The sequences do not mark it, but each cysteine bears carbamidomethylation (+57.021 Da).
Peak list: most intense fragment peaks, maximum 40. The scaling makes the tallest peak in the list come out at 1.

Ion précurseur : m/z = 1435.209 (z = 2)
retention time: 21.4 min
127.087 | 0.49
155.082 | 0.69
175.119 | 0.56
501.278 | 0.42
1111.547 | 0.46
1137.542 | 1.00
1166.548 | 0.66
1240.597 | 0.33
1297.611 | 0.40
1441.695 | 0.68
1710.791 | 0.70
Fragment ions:
  175.119 y1
  501.278 y5
  1111.547 y13
  1240.597 y14
  1297.611 y15
  1710.791 y19
  1137.542 y26²⁺
  127.087 internal-GP-CO
  155.082 internal-GP
Best match: GLTGPIGPP(ox)GPAGAP(ox)GDKGESGPSGPAGPTGAR (35%)

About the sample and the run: The analysed material came from Homo sapiens. Conditions of this sample: material: Achilles tendon; extract: fascicle (laser capture). Protein digestion was performed with trypsin. The peptides were measured on Q Exactive.